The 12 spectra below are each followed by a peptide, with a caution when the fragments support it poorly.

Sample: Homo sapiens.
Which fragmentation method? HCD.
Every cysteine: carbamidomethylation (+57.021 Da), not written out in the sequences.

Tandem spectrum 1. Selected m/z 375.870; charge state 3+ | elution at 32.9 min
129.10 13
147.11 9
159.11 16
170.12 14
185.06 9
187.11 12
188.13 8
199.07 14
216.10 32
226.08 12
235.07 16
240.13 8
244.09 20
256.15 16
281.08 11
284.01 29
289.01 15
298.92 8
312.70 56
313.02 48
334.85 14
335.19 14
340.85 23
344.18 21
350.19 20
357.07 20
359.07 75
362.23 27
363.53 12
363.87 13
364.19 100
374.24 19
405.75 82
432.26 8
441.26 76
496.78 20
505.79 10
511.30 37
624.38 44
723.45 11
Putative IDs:
1. NEASVLHNLK via the M+1 peak	55%
2. N[+0.9840]EASVLHNLK	30%
Assigned peaks, taking the likeliest candidate: y1 = 147.11 | y3 = 374.24 | y4 = 511.30 | y4²⁺ = 256.15 | y5 = 624.38 | y5²⁺ = 312.70 | y6 = 723.45 | y6²⁺ = 362.23 | y7²⁺ = 405.75 | y8²⁺ = 441.26 | y9²⁺ = 505.79 | b2 = 244.09 | y1-H2O = 129.10 | y8-H2O²⁺ = 432.26 | y9-H2O²⁺ = 496.78 | b2-H2O = 226.08 | a2 = 216.10 | int(SV-CO) = 159.11 | int(SV) = 187.11

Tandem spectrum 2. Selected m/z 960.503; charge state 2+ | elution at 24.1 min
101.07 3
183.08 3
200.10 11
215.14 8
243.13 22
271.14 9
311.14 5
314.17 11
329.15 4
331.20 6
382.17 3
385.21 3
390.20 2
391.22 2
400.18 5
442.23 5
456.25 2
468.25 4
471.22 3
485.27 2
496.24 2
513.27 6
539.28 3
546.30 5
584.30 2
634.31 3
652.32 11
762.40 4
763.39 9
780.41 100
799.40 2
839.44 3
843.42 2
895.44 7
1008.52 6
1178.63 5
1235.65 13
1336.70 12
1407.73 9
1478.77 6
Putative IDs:
1. LEAQAATGGIIDPHRNEK	99%
Monoisotopic mass: 1918.9861 Da | Explained intensity: 88% | Backbone bonds with an ion: 13 of 17 | Protein: Desmoplakin (DSP, P15924) | Stretches of unproven order: L1-E2, P13-H14, N16-K18
Assigned peaks: y3 = 390.20 | y4 = 546.30 | y6 = 780.41 | y7 = 895.44 | y8 = 1008.52 | y10 = 1178.63 | y11 = 1235.65 | y12 = 1336.70 | y13 = 1407.73 | y14 = 1478.77 | y16²⁺ = 839.44 | b2 = 243.13 | b3 = 314.17 | b4 = 442.23 | b5 = 513.27 | b6 = 584.30 | b9 = 799.40 | y6-H2O = 762.40 | y6-NH3 = 763.39 | b5-NH3 = 496.24 | a2 = 215.14 | a5 = 485.27 | int(AQ) = 200.10 | int(AQA) = 271.14 | int(EAQ-H2O) = 311.14 | int(EAQ) = 329.15 | int(PHR) = 391.22 | int(EAQA) = 400.18 | int(PHRNE) = 634.31 | imm Q = 101.07

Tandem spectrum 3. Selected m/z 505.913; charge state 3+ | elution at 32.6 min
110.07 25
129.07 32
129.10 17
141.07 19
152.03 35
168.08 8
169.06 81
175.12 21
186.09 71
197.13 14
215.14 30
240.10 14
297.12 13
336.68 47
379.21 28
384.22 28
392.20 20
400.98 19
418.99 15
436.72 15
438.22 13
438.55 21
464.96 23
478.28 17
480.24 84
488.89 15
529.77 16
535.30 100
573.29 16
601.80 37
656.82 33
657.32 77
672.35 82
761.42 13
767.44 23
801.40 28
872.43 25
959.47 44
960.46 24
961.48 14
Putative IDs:
1. GQQGSVSAEHGVGFR	99%
Monoisotopic mass: 1514.7226 Da | Explained intensity: 71% | Backbone bonds with an ion: 12 of 14 | Protein: D-2-hydroxyglutarate dehydrogenase, mitochondrial (D2HGDH, Q8N465) | Stretches of unproven order: G1-Q2, G13-F14
Assigned peaks: y1 = 175.12 | y3 = 379.21 | y4 = 478.28 | y5 = 535.30 | y6 = 672.35 | y6²⁺ = 336.68 | y7 = 801.40 | y8 = 872.43 | y8²⁺ = 436.72 | y9 = 959.47 | y9²⁺ = 480.24 | y10²⁺ = 529.77 | y11²⁺ = 573.29 | y12²⁺ = 601.80 | b2 = 186.09 | y7-H2O²⁺ = 392.20 | y13-H2O²⁺ = 656.82 | y13-NH3²⁺ = 657.32 | b2-H2O = 168.08 | b2-NH3 = 169.06 | b3-NH3 = 297.12 | imm H = 110.07

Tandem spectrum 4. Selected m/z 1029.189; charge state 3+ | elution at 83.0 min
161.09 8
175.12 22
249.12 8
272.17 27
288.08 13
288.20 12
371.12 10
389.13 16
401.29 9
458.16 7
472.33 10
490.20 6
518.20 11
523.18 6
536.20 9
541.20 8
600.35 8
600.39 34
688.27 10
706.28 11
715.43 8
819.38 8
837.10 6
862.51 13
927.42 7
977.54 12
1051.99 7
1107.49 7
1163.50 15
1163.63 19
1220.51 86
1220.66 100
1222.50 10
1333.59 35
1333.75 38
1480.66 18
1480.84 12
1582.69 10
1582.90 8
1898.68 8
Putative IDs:
1. IQKGVFEVKSTN[+0.9840]GDTFLGGEDFDQALLR	50%
2. IQ[+0.9840]KGVFEVKSTNGDTFLGGEDFDQALLR	5%
Assigned peaks, taking the likeliest candidate: y1 = 175.12 | y2 = 288.20 | y3 = 401.29 | y4 = 472.33 | y5 = 600.39 | y6 = 715.43 | b11-H2O²⁺ = 600.35

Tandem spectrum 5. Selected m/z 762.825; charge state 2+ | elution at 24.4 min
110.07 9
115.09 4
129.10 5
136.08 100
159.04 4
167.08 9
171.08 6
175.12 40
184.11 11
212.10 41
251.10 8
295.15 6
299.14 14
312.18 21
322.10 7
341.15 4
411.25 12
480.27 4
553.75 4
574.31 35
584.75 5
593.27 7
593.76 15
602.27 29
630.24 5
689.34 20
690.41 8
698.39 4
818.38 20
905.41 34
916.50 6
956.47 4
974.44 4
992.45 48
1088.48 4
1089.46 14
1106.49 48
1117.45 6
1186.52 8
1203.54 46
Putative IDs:
1. [+43.0058]-DYPNSSEDYVHR	99%
Monoisotopic mass: 1523.6277 Da | Explained intensity: 89% | Backbone bonds with an ion: 11 of 11 | Protein: Probable ATP-dependent RNA helicase DDX17 (DDX17, Q92841) | Stretches of unproven order: none
Assigned peaks: y1 = 175.12 | y2 = 312.18 | y3 = 411.25 | y4 = 574.31 | y5 = 689.34 | y6 = 818.38 | y7 = 905.41 | y8 = 992.45 | y9 = 1106.49 | y9²⁺ = 553.75 | y10 = 1203.54 | y10²⁺ = 602.27 | b1 = 159.04 | b2 = 322.10 | y2-NH3 = 295.15 | y8-H2O = 974.44 | y9-H2O = 1088.48 | y9-NH3 = 1089.46 | y10-NH3 = 1186.52 | y10-H2O²⁺ = 593.27 | y10-NH3²⁺ = 593.76 | int(PN-CO) = 184.11 | int(PN) = 212.10 | int(PNS) = 299.14 | int(PNSSED) = 630.24 | imm H = 110.07 | imm Y = 136.08

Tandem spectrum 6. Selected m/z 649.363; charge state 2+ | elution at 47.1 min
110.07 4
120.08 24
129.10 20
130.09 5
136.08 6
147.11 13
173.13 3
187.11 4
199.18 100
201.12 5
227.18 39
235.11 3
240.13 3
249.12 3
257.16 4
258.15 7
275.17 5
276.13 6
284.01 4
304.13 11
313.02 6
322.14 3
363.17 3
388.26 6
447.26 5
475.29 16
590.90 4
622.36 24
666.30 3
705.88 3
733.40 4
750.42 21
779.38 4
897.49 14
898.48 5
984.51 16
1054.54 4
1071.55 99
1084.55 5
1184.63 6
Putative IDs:
1. LLSSFQFSIQK	99%
Monoisotopic mass: 1296.7078 Da | Explained intensity: 87% | Backbone bonds with an ion: 10 of 10 | Protein: Kinetochore-associated protein DSN1 homolog (DSN1, Q9H410) | Stretches of unproven order: none
Assigned peaks: y1 = 147.11 | y2 = 275.17 | y3 = 388.26 | y4 = 475.29 | y5 = 622.36 | y6 = 750.42 | y7 = 897.49 | y8 = 984.51 | y9 = 1071.55 | y10 = 1184.63 | b2 = 227.18 | y1-H2O = 129.10 | y1-NH3 = 130.09 | y2-H2O = 257.16 | y2-NH3 = 258.15 | a2 = 199.18 | int(LS-CO) = 173.13 | int(LS) = 201.12 | int(SF) = 235.11 | int(FQ) = 276.13 | int(SSF-H2O) = 304.13 | int(SSF) = 322.14 | int(SFQ) = 363.17 | imm F = 120.08

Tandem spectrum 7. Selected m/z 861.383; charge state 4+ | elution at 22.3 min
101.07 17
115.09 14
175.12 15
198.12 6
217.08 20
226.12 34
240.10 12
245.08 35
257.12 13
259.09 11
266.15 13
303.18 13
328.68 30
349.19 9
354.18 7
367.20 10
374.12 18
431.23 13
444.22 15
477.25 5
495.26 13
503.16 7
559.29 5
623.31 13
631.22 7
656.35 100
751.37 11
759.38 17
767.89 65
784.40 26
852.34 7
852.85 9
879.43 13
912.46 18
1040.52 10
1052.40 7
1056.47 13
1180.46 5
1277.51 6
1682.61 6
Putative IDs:
1. DEEEGAGDENGHGEQQPQPPATQQQQPQQQR via the M+1 peak	90%
Monoisotopic mass: 3440.4850 Da | Explained intensity: 81% | Backbone bonds with an ion: 14 of 30 | Protein: Heterogeneous nuclear ribonucleoprotein U (HNRNPU, Q00839) | Stretches of unproven order: D1-E2, G5-A6, G7-Q16, P17-Q18, P19-Q23
Assigned peaks: y1 = 175.12 | y2 = 303.18 | y3 = 431.23 | y4 = 559.29 | y5 = 656.35 | y5²⁺ = 328.68 | y6 = 784.40 | y7 = 912.46 | y8 = 1040.52 | y13²⁺ = 767.89 | b2 = 245.08 | b3 = 374.12 | b4 = 503.16 | b6 = 631.22 | b16 = 1682.61 | y13-NH3²⁺ = 759.38 | a2 = 217.08 | int(QP-CO) = 198.12 | int(QP) = 226.12 | int(QQ) = 257.12 | int(EE) = 259.09 | int(PPA) = 266.15 | int(QQP) = 354.18 | int(PPAT) = 367.20 | int(PPATQ) = 495.26 | int(PPATQQ) = 623.31 | imm Q = 101.07

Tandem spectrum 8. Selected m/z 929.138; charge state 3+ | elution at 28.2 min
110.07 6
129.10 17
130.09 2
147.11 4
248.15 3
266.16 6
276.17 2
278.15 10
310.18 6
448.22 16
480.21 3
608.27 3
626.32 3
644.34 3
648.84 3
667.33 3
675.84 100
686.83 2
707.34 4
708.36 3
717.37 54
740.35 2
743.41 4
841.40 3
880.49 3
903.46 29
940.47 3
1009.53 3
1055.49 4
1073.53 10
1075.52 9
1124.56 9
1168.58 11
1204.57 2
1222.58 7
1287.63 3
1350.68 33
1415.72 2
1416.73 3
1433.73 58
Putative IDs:
1. [+42.0106]-CPFEPPKPKTKHKLDVTSVEDYK	90%
Monoisotopic mass: 2784.4157 Da | Explained intensity: 40% | Backbone bonds with an ion: 9 of 22 | Protein: T-complex protein 1 subunit epsilon (CCT5, P48643) | Stretches of unproven order: C1-K11, S18-D21
Assigned peaks: y1 = 147.11 | y2 = 310.18 | y6 = 740.35 | y7 = 841.40 | y8 = 940.47 | y9 = 1055.49 | y10 = 1168.58 | y11²⁺ = 648.84 | y12 = 1433.73 | y12²⁺ = 717.37 | y1-H2O = 129.10 | y1-NH3 = 130.09 | y12-H2O = 1415.72 | y12-H2O²⁺ = 708.36 | imm H = 110.07 | y12-H2O+i = 1416.73

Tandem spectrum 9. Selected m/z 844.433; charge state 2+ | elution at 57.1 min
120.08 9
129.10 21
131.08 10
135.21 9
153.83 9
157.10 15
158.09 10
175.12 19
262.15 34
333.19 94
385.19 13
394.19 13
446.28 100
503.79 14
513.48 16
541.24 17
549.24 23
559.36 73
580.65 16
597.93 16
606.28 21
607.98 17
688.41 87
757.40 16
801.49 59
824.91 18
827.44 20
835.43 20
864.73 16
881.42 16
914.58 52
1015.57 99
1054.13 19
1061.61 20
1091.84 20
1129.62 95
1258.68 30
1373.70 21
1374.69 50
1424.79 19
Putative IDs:
1. [+42.0106]-LGTDEDTLIEILASR	99%
Monoisotopic mass: 1686.8676 Da | Explained intensity: 42% | Backbone bonds with an ion: 8 of 14 | Protein: Annexin A1 (ANXA1, P04083) | Stretches of unproven order: L1-T7
Assigned peaks: y1 = 175.12 | y2 = 262.15 | y3 = 333.19 | y4 = 446.28 | y5 = 559.36 | y6 = 688.41 | y7 = 801.49 | y8 = 914.58 | y1-NH3 = 158.09

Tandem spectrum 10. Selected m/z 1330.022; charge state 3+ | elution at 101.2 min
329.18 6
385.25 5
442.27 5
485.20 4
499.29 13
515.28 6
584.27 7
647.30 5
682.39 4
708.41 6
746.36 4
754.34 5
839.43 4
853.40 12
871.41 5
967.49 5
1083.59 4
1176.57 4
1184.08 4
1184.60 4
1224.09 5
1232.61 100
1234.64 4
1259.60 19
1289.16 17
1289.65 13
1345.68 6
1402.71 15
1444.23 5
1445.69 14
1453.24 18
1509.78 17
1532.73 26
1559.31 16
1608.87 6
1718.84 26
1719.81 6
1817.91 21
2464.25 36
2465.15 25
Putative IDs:
1. SISPSDNAVVLTNLLPGTEYVVSVSSVYEQHESTPLR	90%
Monoisotopic mass: 3987.0113 Da | Explained intensity: 73% | Backbone bonds with an ion: 17 of 36 | Protein: Fibronectin (FN1, P02751) | Stretches of unproven order: S1-A8, G17-V21, S23-V24, S26-V27, Y28-E29, H31-T34, P35-R37
Assigned peaks: y3 = 385.25 | y7 = 839.43 | y8 = 967.49 | y10 = 1259.60 | y12 = 1445.69 | y13 = 1532.73 | y15 = 1718.84 | y16 = 1817.91 | y21²⁺ = 1184.08 | y22²⁺ = 1232.61 | y23²⁺ = 1289.16 | y24²⁺ = 1345.68 | y25²⁺ = 1402.71 | y26²⁺ = 1453.24 | y27²⁺ = 1509.78 | y28²⁺ = 1559.31 | y29²⁺ = 1608.87 | b9 = 871.41 | b12 = 1184.60 | y22-NH3²⁺ = 1224.09 | y26-H2O²⁺ = 1444.23 | b8-H2O = 754.34 | b9-H2O = 853.40 | int(LTN) = 329.18 | int(PSDNA) = 485.20 | int(PSDNAV) = 584.27

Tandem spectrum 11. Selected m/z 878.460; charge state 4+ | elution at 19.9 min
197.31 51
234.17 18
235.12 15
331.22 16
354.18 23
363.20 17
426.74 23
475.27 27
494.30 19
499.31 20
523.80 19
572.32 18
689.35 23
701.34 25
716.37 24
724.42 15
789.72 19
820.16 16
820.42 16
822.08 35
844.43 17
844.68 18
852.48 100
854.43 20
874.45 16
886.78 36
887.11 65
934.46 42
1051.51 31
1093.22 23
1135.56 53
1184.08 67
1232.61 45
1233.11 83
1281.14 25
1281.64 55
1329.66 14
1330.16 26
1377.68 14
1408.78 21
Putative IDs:
1. QAAPPPPPPPPPPPAPASEPKGGLTSPIFCSTKPK	50%
Assigned peaks: no assignments

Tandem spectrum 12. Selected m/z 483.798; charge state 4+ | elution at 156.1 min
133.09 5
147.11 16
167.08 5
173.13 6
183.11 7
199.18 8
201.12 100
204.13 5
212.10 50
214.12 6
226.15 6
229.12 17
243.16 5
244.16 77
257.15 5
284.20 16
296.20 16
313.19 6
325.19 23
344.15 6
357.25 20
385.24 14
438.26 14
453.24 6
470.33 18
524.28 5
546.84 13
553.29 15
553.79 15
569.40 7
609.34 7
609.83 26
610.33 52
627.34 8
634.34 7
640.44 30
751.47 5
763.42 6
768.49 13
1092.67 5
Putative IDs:
1. VTIAQGGVLPNIQAVLLPK via the M+1 peak	90%
Monoisotopic mass: 1930.1615 Da | Explained intensity: 74% | Backbone bonds with an ion: 11 of 18 | Stretches of unproven order: V1-T2, I3-A4, Q5-G7, V8-L9, P10-I12
Assigned peaks: y1 = 147.11 | y2 = 244.16 | y3 = 357.25 | y4 = 470.33 | y5 = 569.40 | y6 = 640.44 | y7 = 768.49 | y10 = 1092.67 | y10²⁺ = 546.84 | b2 = 201.12 | b4 = 385.24 | b7 = 627.34 | y2-H2O = 226.15 | y7-NH3 = 751.47 | b2-H2O = 183.11 | b3-H2O = 296.20 | b6-NH3 = 553.29 | b7-H2O = 609.34 | a2 = 173.13 | int(PN) = 212.10 | int(GGV) = 214.12 | int(AVL) = 284.20 | int(IAQ) = 313.19 | int(LPN) = 325.19 | int(PNIQ) = 453.24 | int(PNIQA) = 524.28